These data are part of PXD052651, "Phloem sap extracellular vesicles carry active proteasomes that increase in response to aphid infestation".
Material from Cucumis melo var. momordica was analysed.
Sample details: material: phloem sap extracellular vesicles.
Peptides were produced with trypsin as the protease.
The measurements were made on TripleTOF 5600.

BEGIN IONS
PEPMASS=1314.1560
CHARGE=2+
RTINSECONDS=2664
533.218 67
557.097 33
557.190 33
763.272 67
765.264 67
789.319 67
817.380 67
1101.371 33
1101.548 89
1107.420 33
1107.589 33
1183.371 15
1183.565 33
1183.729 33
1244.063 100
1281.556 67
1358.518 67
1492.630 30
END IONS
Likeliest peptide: YPIAVSADGQVTELPGFQFFPDTK 0.60; else none of these 0.40
Marked peaks:
- 1101.548: b11
- 1183.565: y10